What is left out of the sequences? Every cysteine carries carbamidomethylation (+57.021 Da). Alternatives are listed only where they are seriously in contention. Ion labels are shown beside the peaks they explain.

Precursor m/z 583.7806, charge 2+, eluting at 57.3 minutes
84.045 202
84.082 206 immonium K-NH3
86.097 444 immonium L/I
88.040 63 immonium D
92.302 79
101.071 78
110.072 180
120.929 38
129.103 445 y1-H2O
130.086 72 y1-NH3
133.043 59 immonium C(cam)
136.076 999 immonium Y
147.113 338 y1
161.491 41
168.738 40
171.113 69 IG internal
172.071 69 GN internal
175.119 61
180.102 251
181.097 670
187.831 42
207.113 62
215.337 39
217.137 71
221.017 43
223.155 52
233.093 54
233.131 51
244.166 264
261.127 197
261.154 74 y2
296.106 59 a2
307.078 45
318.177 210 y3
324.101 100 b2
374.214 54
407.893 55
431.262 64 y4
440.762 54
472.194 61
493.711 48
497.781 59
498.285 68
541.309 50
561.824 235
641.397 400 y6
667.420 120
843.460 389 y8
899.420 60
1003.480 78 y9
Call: YCSDPLIGNK
ID confidence: confident, 99%
Mods: only the fixed ones
Elemental formula: C50H79N13O17S
Calculated monoisotopic mass: 1165.5438 Da
Precursor error: +2.5 ppm
Explained intensity: 55%
Backbone bonds with an ion: 7 of 9
From protein: Proliferation marker protein Ki-67 (Mki67, E9PVX6)
Organism: Mus musculus

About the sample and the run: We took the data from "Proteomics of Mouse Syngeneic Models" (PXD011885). Organism of origin: Mus musculus. Conditions of this sample: strain: CT26; tumor type: colorectal cancer; extract: membrane-enriched fraction. Proteins were cut into peptides with trypsin. Fragment spectra were generated by HCD and measured on Q Exactive.